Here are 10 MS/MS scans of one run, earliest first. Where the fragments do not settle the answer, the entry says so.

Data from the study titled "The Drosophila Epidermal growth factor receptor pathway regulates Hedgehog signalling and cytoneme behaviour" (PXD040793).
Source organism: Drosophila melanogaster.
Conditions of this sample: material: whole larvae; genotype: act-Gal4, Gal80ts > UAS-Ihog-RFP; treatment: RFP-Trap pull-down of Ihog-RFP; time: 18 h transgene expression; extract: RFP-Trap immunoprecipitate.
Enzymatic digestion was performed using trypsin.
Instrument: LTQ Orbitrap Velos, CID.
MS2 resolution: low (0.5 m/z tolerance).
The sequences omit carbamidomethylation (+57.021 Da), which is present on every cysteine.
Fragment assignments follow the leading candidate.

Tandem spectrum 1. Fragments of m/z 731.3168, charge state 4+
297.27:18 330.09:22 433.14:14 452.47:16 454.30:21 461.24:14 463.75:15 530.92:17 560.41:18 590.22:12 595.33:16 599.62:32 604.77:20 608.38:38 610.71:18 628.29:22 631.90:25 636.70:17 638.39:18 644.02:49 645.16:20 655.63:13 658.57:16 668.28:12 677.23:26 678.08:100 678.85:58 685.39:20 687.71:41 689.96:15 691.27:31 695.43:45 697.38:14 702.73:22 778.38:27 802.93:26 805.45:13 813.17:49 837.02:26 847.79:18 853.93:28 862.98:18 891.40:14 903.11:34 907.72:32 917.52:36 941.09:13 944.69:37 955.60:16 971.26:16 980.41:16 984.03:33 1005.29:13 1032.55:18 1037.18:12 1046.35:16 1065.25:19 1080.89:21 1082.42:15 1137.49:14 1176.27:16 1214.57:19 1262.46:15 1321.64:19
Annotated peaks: nothing assigned
Top hit: no confident match

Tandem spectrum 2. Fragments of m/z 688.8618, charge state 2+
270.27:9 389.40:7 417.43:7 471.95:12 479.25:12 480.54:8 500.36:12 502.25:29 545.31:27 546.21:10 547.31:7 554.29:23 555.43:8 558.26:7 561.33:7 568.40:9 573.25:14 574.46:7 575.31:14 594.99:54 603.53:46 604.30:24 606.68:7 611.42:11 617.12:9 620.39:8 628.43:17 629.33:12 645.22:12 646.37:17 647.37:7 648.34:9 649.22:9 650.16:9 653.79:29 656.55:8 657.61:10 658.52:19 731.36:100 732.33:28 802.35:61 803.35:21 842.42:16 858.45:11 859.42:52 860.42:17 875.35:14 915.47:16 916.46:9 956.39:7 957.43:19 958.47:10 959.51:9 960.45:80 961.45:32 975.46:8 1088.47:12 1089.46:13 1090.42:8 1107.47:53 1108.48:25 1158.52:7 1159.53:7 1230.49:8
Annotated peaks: nothing assigned
Top hit: no peptide assigned

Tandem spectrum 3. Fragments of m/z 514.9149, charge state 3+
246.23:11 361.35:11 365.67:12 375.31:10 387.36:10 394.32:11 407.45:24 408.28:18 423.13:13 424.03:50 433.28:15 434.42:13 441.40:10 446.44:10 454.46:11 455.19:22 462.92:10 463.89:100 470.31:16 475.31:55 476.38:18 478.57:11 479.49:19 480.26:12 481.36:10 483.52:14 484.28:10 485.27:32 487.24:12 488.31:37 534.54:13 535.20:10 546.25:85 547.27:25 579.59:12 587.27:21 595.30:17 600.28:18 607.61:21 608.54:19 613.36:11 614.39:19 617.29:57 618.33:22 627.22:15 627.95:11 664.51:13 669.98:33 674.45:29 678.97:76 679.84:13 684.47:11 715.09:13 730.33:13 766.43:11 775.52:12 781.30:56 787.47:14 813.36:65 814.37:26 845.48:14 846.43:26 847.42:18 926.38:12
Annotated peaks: 361.35 = y3, 475.31 = y4, 546.25 = y5, 617.29 = y6, 730.33 = y7, 365.67 = y7++, 613.36 = b5, 813.36 = b7, 407.45 = b7++, 926.38 = b8, 463.89 = b8++, 627.22 = b12++, 600.28 = y6-NH3, 476.38 = y4 iso1, 547.27 = y5 iso1, 618.33 = y6 iso1, 814.37 = b7 iso1
Top hit: HQAFEAELAANADR
Certainty: almost certain
Chemical formula: C65H99N21O23

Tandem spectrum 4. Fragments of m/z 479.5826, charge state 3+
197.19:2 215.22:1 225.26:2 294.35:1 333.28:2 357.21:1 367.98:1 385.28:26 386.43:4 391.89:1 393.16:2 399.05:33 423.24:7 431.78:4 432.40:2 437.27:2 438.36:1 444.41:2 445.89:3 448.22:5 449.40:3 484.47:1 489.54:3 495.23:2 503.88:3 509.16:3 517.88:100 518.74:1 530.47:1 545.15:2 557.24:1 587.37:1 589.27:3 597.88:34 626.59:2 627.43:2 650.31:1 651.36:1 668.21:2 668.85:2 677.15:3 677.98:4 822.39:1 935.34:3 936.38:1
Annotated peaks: 385.28 = y3, 431.78 = y7++, 489.54 = y8++, 517.88 = y9++, 597.88 = y10++, 399.05 = y10+++, 935.34 = b8-H2O, 386.43 = y3 iso1, 936.38 = b8-H2O iso1
Top hit: ELCGDQHLVPIR
Certainty: almost certain
Chemical formula: C61H101N19O19S

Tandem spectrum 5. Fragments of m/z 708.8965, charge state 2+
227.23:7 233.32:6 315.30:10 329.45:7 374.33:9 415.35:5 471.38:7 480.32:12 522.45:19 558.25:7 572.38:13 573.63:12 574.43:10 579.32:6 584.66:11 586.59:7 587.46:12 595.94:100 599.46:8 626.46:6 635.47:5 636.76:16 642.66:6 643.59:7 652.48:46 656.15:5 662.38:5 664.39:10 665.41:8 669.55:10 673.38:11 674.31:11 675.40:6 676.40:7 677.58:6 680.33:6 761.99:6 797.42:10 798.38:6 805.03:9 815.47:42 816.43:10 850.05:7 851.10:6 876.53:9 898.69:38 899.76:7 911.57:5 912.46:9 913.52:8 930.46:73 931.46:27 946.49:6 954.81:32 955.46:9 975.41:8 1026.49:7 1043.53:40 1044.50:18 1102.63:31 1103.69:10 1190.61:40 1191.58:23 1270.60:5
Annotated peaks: 315.30 = y3, 471.38 = y4, 572.38 = y5, 815.47 = y7, 930.46 = y8, 1043.53 = y9, 522.45 = y9++, 1190.61 = y10, 595.94 = y10++, 652.48 = y11++, 227.23 = b2, 374.33 = b3, 946.49 = b8, 1102.63 = b9, 1270.60 = b11, 797.42 = y7-H2O, 912.46 = y8-H2O, 1026.49 = y9-NH3, 816.43 = y7 iso1, 931.46 = y8 iso1, 1044.50 = y9 iso1, 1103.69 = b9 iso1, 1191.58 = y10 iso1
Top hit: ILFLDENTRPAK
Certainty: almost certain
Chemical formula: C64H105N17O19

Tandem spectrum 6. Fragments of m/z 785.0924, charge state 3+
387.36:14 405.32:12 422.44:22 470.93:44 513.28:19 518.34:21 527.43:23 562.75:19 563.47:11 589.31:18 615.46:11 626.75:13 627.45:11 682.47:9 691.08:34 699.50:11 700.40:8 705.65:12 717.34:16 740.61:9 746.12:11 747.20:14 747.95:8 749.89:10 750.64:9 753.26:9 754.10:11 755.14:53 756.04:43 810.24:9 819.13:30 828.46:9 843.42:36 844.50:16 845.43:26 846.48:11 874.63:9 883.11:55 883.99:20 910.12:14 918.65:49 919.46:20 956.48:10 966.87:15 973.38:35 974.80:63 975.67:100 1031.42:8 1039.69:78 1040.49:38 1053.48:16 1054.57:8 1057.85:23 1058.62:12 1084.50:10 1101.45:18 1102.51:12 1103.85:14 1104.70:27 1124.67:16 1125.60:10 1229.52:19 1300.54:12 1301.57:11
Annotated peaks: nothing assigned
Top hit: no reliable match

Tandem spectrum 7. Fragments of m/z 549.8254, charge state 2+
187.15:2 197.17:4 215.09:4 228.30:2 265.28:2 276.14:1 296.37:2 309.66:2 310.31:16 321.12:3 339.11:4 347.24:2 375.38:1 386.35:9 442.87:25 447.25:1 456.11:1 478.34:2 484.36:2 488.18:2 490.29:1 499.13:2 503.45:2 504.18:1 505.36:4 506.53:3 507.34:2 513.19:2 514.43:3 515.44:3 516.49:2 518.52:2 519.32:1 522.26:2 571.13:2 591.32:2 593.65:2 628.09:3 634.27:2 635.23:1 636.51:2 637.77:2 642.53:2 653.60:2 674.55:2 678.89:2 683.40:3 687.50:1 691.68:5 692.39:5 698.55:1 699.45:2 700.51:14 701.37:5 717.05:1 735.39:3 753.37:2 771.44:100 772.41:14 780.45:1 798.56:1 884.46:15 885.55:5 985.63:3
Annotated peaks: 771.44 = y7, 386.35 = y7++, 884.46 = y8, 442.87 = y8++, 985.63 = y9, 215.09 = b2, 197.17 = b2-H2O, 310.31 = b3-H2O, 591.32 = b6-H2O, 772.41 = y7 iso1, 885.55 = y8 iso1
Top hit: ITIPLADVEK
Certainty: highly likely
Chemical formula: C50H87N11O16

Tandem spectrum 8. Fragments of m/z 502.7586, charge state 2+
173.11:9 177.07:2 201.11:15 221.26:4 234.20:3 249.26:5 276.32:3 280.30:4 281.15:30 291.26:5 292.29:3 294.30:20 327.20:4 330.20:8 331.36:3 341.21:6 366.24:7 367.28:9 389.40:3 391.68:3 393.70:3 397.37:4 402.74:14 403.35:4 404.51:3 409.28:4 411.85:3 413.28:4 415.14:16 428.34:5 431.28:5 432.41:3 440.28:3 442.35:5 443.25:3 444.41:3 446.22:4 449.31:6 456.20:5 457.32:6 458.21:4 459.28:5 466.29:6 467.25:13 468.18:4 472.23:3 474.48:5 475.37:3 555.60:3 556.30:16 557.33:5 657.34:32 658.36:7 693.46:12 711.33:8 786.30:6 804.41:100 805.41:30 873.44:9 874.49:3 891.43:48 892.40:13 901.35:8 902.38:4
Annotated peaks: 294.30 = y2, 409.28 = y3, 556.30 = y4, 657.34 = y5, 804.41 = y6, 402.74 = y6++, 891.43 = y7, 201.11 = b2, 449.31 = b4, 711.33 = b6, 786.30 = y6-H2O, 873.44 = y7-H2O, 330.20 = b3-H2O, 431.28 = b4-H2O, 693.46 = b6-H2O, 173.11 = a2, 557.33 = y4 iso1, 658.36 = y5 iso1, 805.41 = y6 iso1, 892.40 = y7 iso1
Top hit: ISFTFDFK
Certainty: highly likely
Chemical formula: C50H69N9O13

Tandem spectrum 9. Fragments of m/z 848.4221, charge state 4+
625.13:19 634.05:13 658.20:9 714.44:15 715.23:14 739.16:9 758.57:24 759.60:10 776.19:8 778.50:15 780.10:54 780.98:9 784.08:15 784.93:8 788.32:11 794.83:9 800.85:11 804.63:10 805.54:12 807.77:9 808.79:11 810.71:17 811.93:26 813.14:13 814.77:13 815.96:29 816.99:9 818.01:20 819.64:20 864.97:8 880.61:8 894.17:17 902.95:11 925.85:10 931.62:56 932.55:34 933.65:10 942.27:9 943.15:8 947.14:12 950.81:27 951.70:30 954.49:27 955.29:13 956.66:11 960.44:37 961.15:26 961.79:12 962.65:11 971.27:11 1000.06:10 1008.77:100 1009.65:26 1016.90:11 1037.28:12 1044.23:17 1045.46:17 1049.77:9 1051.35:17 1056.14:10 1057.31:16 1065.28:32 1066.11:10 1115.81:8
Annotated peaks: nothing assigned
Top hit: unknown

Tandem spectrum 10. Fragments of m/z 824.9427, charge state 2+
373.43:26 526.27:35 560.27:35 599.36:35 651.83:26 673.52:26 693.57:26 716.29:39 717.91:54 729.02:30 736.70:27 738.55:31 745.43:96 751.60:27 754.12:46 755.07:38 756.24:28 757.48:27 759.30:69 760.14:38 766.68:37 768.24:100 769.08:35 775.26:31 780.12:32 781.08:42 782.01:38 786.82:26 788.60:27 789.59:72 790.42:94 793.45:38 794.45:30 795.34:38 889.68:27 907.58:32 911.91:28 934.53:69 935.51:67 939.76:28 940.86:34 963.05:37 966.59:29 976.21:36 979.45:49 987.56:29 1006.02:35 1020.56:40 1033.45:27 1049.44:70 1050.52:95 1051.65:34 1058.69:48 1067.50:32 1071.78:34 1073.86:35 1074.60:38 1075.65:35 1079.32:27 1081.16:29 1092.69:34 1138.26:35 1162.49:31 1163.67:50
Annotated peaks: nothing assigned
Top hit: none found